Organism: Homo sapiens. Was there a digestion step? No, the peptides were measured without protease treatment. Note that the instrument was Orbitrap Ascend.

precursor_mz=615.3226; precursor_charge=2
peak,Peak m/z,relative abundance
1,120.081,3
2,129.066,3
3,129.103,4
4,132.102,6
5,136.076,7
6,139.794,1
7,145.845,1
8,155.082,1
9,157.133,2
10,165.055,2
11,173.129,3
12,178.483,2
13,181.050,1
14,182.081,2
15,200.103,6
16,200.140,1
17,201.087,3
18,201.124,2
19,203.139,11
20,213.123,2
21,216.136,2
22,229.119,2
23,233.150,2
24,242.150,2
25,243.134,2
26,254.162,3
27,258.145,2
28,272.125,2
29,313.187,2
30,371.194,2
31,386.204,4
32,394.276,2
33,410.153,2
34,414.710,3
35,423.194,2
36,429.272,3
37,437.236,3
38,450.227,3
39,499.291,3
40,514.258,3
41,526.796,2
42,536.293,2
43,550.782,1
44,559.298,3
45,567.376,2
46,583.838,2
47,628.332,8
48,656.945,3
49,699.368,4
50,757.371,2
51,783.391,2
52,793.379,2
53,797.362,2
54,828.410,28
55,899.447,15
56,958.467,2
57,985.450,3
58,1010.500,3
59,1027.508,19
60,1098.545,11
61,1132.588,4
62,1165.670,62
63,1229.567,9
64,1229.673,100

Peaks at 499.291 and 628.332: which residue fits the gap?
They sit 129.041 apart, and that matches glutamate (E) (residue mass 129.043).

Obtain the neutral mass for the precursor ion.
It comes to 1228.631 Da, via (m/z − 1.00728) × 2.

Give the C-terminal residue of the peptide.
It is leucine or isoleucine (L/I).

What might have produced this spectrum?
KEQLEAEAQAL
Assignment confidence: 0.99

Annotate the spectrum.
132.102: y1, 203.139: y2, 258.145: b2, 272.125: internal AEA, 313.187: y3-H2O, 371.194: internal EQL, 386.204: b3, 414.710: b7²⁺, 450.227: b8²⁺, 499.291: b4, 514.258: b9²⁺, 628.332: b5, 699.368: b6, 828.410: b7, 899.447: b8, 1027.508: b9, 1098.545: b10

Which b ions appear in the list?
b2, b3, b4, b5, b6, b7, b8, b9 and b10.

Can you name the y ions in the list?
y1 and y2.

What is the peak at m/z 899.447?
Ion b8 is the peak at m/z 899.447: the first 8 residues (KEQLEAEA), charge 1+.